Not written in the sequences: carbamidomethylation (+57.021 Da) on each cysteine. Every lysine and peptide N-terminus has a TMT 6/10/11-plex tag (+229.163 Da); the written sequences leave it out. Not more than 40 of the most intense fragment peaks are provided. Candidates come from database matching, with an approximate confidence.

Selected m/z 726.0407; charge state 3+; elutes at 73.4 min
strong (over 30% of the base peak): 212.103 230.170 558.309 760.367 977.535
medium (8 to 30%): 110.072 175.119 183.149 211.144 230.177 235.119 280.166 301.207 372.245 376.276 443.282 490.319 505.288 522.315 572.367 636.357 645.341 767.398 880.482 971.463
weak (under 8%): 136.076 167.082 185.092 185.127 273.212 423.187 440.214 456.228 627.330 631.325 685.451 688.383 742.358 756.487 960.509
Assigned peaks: 175.119: y1, 522.315: y4, 636.357: y5, 767.398: y6, 880.482: y7, 977.535: y8, 301.207: b1, 372.245: b2, 443.282: b3, 558.309: b4, 645.341: b5, 760.367: b6, 971.463: b8, 505.288: y4-NH3, 960.509: y8-NH3, 627.330: b5-H2O, 742.358: b6-H2O, 273.212: a1, 183.149: internal-PL-CO, 211.144: internal-PL, 212.103: internal-PN, 235.119: internal-PH, 440.214: internal-DPNL, 456.228: internal-PLMN, 110.072: imm H, 230.170: cleaved tag
Proposed peptide: AAADSDPNLDPLMNPHIR - very strong
Modified residues: only the fixed ones | Chemical formula: C90[13C]4H151N26[15N]O30S | Calculated mass: 2175.0945 Da | Precursor error: +2.6 ppm | Source protein: Zinc finger protein-like 1 (ZFPL1, O95159) | Protein positions: 289-306 | Observed mass: 2175.100 Da | Order taken from the database: P7-N8, L9-D10, P15-I17

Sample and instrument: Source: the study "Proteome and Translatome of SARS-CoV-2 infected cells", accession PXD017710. The material is from Homo sapiens. Sample details: run type: fraction series; material: cells; fraction: 3. Digestion protease: trypsin. Acquisition: HCD on Q Exactive HF.